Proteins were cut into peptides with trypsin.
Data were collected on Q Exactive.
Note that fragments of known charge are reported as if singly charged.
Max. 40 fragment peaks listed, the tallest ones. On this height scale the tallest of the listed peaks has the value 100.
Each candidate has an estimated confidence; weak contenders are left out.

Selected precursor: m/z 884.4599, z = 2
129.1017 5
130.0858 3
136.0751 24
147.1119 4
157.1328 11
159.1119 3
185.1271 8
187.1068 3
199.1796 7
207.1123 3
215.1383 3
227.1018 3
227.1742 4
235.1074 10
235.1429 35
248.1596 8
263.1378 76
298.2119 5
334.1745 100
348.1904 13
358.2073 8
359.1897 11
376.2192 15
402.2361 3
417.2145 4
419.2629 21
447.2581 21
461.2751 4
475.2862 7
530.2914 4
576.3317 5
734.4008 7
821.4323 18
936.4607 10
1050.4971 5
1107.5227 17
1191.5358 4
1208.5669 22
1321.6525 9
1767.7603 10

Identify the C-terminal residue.
Lysine [K].

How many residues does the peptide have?
Number of residues: 17.

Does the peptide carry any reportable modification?
Yes, it is modified: deamidation on N9.

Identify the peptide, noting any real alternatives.
VYAIITGNN(deam)SGTTVQTK
Confidence in the match: 98%

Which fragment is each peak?
y1-H2O 129.1017
y1-NH3 130.0858
Y immonium 136.0751
y1 147.1119
internal AI-CO 157.1328
internal AI 185.1271
internal II-CO 199.1796
internal YA-CO 207.1123
internal IT 215.1383
internal II 227.1742
internal YA 235.1074
a2 235.1429
y2 248.1596
b2 263.1378
internal AII 298.2119
b3 334.1745
internal YAI 348.1904
y3-H2O 358.2073
y3-NH3 359.1897
y3 376.2192
a4 419.2629
b4 447.2581
internal YAII 461.2751
y4 475.2862
y5 576.3317
y7 734.4008
y8 821.4323
y9 936.4607
y10 1050.4971
y11 1107.5227
y12-NH3 1191.5358
y12 1208.5669
y13 1321.6525